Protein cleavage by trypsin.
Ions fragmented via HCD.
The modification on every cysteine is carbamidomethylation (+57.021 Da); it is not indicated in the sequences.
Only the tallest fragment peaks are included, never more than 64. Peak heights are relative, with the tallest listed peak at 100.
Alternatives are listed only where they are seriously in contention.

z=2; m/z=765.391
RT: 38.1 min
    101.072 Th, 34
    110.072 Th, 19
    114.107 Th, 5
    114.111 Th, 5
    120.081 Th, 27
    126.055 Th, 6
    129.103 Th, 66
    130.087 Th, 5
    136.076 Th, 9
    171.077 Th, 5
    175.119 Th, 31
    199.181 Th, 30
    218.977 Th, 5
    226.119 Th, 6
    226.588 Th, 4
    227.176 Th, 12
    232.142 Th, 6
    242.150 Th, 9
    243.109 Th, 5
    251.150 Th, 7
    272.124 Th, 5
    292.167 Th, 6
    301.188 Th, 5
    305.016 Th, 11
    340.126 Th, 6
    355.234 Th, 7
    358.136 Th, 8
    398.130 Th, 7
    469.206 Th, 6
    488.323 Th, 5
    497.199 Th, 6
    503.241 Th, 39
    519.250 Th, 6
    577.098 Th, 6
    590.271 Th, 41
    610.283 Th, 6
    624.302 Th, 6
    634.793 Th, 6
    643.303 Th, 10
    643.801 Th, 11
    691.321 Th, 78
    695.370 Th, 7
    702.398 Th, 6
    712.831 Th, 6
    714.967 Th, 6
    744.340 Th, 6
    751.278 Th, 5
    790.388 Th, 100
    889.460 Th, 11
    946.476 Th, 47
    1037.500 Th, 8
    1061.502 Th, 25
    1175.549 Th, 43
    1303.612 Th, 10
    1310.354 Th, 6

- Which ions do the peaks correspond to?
    175.12 y1 +R
  503.24 y4 +PCA
  590.27 y5 +S
  691.32 y6 +T
  790.39 y7 +V
  889.46 y8 +V
  946.48 y9 +G
  1061.50 y10 +D
  1175.55 y11 +N
  1303.61 y12 +Q
  227.18 b2 +IL
  355.23 b3 +Q
  643.30 y12-H2O++
  643.80 y12-NH3++
  624.30 b6-NH3
  199.18 a2
  242.15 internal-LQ
  243.11 internal-QN
  272.12 internal-DGV
  358.14 internal-QND
  101.07 imm. Q

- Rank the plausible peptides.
  1. ILQNDGVVTSPCAR (high, 99%)

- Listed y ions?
  y1, y4, y5, y6, y7, y8, y9, y10, y11 and y12.